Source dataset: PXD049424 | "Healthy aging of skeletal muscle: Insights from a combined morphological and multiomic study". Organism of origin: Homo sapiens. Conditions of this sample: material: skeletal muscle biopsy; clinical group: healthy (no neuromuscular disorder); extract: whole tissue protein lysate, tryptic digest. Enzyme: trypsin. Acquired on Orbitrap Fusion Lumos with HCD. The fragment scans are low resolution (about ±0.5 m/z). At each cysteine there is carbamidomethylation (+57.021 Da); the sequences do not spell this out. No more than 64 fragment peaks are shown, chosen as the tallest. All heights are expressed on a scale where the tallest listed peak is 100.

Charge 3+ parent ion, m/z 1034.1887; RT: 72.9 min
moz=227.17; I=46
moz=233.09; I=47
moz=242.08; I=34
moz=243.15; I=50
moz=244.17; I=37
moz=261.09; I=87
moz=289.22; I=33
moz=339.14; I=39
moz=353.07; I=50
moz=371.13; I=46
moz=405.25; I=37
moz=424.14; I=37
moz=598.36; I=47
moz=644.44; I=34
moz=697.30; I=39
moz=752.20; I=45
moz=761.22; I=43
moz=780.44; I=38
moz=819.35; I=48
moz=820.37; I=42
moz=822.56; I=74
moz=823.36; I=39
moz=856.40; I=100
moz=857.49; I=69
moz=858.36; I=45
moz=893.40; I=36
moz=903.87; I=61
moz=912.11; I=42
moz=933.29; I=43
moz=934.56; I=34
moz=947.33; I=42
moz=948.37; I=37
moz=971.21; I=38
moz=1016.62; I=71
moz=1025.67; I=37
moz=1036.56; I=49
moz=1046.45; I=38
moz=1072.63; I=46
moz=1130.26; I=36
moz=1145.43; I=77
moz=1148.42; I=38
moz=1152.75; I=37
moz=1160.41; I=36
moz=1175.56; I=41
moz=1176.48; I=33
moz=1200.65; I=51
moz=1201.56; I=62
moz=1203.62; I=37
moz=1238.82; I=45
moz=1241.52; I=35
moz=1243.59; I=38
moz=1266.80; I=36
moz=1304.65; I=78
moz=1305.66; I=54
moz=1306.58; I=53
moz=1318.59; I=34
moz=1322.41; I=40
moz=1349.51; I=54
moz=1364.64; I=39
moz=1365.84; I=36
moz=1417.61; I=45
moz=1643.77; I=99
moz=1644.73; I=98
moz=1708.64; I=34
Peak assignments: nothing assigned
Best match: no reliable match
Observed mass: 3099.544 Da